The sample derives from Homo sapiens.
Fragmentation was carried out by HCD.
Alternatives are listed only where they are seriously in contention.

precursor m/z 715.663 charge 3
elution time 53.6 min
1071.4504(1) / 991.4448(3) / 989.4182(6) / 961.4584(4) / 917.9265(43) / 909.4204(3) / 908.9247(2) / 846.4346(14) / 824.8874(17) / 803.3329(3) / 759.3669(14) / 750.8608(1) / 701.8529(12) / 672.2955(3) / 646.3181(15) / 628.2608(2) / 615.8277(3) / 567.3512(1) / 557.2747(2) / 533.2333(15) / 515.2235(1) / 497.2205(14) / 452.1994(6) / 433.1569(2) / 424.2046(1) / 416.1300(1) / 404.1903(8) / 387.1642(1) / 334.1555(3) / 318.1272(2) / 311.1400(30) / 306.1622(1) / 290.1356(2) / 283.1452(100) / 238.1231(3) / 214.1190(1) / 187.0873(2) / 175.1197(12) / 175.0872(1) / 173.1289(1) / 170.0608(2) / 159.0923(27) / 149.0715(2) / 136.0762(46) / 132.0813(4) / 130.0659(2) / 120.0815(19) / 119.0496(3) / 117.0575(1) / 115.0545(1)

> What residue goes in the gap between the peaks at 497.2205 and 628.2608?
Observed 131.0403, residue mass 131.0405, matched to methionine (M).

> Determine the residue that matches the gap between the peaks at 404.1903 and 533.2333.
The gap amounts to 129.0430; the matching residue is glutamate (E) at residue mass 129.0426.

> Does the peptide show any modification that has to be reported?
Yes; deamidation on N5.

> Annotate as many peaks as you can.
175.1197 = y1, 404.1903 = y3, 533.2333 = y4, 646.3181 = y5, 846.4346 = y7, 961.4584 = y8, 615.8277 = y10²⁺, 701.8529 = y12²⁺, 759.3669 = y13²⁺, 824.8874 = y14²⁺, 917.9265 = y15²⁺, 311.1400 = b2, 497.2205 = b3, 628.2608 = b4, 387.1642 = y3-NH3, 515.2235 = y4-H2O, 908.9247 = y15-H2O²⁺, 909.4204 = y15-NH3²⁺, 283.1452 = a2, 290.1356 = int WM-CO, 306.1622 = int FW-CO, 318.1272 = int WM, 334.1555 = int FW, 433.1569 = int WMN[+0.9840], 120.0815 = immonium F, 136.0762 = immonium Y, 159.0923 = immonium W

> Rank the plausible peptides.
YFWMN[+0.9840]GDRIDSLLENDR
Confidence in the match: firm

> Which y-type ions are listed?
y1, y3, y4, y5, y7, y8, y10, y12, y13, y14 and y15.

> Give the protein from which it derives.
Clusterin (CLU, P10909), residues 151 to 167.

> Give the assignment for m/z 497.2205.
The peak at m/z 497.2205 comes from b3, that is, the first 3 residues (YFW), charge 1+.

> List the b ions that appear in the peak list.
b2, b3 and b4.